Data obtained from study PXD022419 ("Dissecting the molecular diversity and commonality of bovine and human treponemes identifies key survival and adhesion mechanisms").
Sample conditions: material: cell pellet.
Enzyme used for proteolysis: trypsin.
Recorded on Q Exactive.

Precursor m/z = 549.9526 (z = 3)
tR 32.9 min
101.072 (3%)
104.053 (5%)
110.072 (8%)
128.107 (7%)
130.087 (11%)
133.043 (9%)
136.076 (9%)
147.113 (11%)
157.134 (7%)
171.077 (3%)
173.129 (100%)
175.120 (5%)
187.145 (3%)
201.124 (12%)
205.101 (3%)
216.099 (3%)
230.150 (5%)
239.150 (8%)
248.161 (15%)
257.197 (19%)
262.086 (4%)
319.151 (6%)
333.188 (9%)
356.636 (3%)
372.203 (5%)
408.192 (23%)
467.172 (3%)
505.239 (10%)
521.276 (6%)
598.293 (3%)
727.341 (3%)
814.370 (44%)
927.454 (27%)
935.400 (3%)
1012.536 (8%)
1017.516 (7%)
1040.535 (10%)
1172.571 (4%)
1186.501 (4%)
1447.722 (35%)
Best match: SLSQRPETDIIC(cam)TK
Posterior probability: 90%
Elemental formula: C68H118N20O25S
Theoretical neutral mass: 1646.8298 Da
Mass error: +3.8 ppm
Intensity explained: 51%
Backbone bonds with an ion: 5 of 13
Observed mass: 1646.836 Da
Peak annotations: immonium Q = 101.072 | y1-NH3 = 130.087 | immonium C(cam) = 133.043 | y1 = 147.113 | a2 = 173.129 | b2 = 201.124 | SQ internal = 216.099 | y2-H2O = 230.150 | y2 = 248.161 | C(cam)T internal = 262.086 | y3 = 408.192 | y4 = 521.276 | y12 = 1447.722